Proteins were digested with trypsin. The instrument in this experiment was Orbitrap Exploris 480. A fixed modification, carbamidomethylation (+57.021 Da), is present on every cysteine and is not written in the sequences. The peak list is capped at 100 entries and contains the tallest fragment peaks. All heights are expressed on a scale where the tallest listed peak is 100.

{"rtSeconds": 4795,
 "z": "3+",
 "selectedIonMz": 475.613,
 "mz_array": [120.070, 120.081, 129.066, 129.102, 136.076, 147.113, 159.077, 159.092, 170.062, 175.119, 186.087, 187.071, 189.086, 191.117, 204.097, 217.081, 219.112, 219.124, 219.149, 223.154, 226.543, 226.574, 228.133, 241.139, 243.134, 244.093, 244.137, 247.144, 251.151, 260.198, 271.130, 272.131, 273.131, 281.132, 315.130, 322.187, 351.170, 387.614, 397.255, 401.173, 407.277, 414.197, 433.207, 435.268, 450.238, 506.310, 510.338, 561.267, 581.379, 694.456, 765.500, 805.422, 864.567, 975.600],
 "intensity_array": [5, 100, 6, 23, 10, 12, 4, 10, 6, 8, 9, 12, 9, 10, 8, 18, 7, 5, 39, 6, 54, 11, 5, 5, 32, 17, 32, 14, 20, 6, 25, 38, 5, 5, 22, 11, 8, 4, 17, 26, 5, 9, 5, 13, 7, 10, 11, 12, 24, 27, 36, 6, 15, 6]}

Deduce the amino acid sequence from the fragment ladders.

The precursor ion at m/z 475.613 carries charge 3+, so its neutral mass is 1423.817 Da.

We read the y series from the C-terminus, starting from water plus a proton (19.018):
y1 147.113: +128.095 = K
y2 260.198: +113.085 = L/I
y3 397.255: +137.057 = H
y4 510.338: +113.083 = L/I
y5 581.379: +71.041 = A
y6 694.456: +113.077 = L/I
y7 765.500: +71.044 = A
y8 864.567: +99.067 = V
Last y ion to MH+: 560.26 = an unread stretch

b fragments, read from the N-terminus, starting with one proton (1.007):
b2 247.144: +246.137 = maybe F + V; order not shown
b? 433.207: +186.063 = maybe W, or A + D, or E + G; order not shown
b? 561.267: +128.060 = Q

Reading, N- to C-terminus: <gap 246.137><gap 186.063>QVALALHLK (unresolved stretches are given as masses). Any L could be I.

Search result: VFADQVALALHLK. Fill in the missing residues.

VF weighs 246.137, for the gap of 246.137.
AD weighs 186.064, for the gap of 186.063.
Its calculated mass is 1423.819 Da, and the precursor gives 1423.817.

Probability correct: 0.99
Explained peaks:
* 120.081 = imm. F
* 129.102 = y1-18
* 147.113 = y1
* 219.149 = a2
* 247.144 = b2
* 260.198 = y2
* 315.130 = internal ADQ
* 322.187 = internal ALH
* 397.255 = y3
* 414.197 = internal ADQV
* 433.207 = b4
* 435.268 = internal LALH
* 510.338 = y4
* 561.267 = b5
* 581.379 = y5
* 694.456 = y6
* 765.500 = y7
* 864.567 = y8
* 975.600 = y9-17